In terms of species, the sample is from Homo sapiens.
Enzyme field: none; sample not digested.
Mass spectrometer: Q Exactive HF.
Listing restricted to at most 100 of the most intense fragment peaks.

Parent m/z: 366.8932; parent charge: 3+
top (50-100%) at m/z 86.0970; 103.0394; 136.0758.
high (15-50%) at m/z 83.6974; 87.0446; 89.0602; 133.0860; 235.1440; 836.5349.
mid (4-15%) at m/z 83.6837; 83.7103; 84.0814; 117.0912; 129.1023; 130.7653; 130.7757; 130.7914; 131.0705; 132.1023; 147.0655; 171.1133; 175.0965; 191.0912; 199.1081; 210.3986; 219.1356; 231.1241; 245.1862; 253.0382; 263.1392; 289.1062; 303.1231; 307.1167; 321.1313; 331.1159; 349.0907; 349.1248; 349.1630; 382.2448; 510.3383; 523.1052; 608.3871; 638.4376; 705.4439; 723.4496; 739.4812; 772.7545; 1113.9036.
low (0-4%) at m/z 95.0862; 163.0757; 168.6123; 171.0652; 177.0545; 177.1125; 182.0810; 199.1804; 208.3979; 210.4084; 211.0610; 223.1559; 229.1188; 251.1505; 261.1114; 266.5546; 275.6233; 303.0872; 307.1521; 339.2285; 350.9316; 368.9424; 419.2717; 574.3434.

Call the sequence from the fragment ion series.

The neutral mass of the precursor (m/z 366.8932, 3+) is 1097.658 Da.

The y series is read from the C-terminus and starts from water plus a proton (19.018):
y1 132.1023: +113.0845 = L/I
y2 245.1862: +113.0839 = L/I
y3 382.2448: +137.0586 = H
y4 510.3383: +128.0935 = K
y5 638.4376: +128.0993 = K
y6 739.4812: +101.0436 = T
y7 836.5349: +97.0537 = P
Step from the last y ion to MH+: 262.13 = a gap that fits V + Y (order open)

Reading, N- to C-terminus: {262.13}PTKKHLL (unresolved stretches are given as masses). Read L as L or I.

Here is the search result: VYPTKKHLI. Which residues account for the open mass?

262.13 = VY (calculated 262.132)
Its calculated mass is 1097.660 Da, and the precursor gives 1097.658.

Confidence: 99%
Marked peaks:
84.0814,K-NH3 immonium
86.0970,L/I immonium
132.1023,y1
136.0758,Y immonium
235.1440,a2
245.1862,y2
263.1392,b2
382.2448,y3
510.3383,y4
638.4376,y5
705.4439,int. PTKKHL
739.4812,y6
836.5349,y7